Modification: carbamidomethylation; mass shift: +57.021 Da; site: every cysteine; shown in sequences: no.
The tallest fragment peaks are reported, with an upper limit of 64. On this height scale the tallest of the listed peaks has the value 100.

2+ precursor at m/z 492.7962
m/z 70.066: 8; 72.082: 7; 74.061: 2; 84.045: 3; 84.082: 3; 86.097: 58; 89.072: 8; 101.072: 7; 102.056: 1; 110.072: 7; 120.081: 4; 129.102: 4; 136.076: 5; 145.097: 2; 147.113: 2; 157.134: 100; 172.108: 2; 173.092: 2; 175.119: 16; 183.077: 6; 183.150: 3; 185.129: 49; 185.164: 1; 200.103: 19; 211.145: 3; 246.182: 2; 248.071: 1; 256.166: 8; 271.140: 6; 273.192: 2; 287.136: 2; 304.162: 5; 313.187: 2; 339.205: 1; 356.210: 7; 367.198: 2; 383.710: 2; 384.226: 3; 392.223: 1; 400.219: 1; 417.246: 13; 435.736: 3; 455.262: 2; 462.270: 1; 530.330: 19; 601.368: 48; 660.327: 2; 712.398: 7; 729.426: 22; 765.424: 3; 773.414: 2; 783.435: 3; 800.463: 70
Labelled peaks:
- y(1), 175.12
- y(2), 304.16
- y(3), 417.25
- y(4), 530.33
- y(5), 601.37
- y(6), 729.43
- y(7), 800.46
- b(2), 185.13
- b(3), 256.17
- b(4), 384.23
- b(5), 455.26
- y(2)-NH3, 287.14
- y(3)-NH3, 400.22
- y(6)-NH3, 712.40
- y(6)-H2O^2, 356.21
- y(7)-NH3, 783.44
- y(7)-NH3^2, 392.22
- b(4)-NH3, 367.20
- a(2), 157.13
- int AQ-CO, 172.11
- int AQ, 200.10
- int AQA, 271.14
- int IAQ, 313.19
- Imm-E-H2O, 84.05
- Imm-L/I, 86.10
- Imm-Q, 101.07
- Imm-E, 102.06
What it could be:
1. AIAQAIIER (99%)
Mods: none
Elemental formula: C43H77N13O13
Monoisotopic mass: 983.5764 Da
Mass error: +1.5 ppm
Cleavages seen: 7 of 8
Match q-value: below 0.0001
From protein: Cobalt-precorrin-7 (C(5))-methyltransferase (GPY51_10590, A0A6L9JMC8)
Organism: Photorhabdus laumondii
Order not fixed by the main ion series: A1-I2

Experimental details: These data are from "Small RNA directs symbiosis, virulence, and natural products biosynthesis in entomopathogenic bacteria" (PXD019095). The sample is from Photorhabdus laumondii. Cell pellets lysed in deoxycholate buffer, reduced with TCEP, alkylated with chloroacetamide, trypsin digested, desalted on C18 spin columns; nanoLC C18 30 min gradient on Q Exactive Plus, label-free quantification. Protease used: trypsin.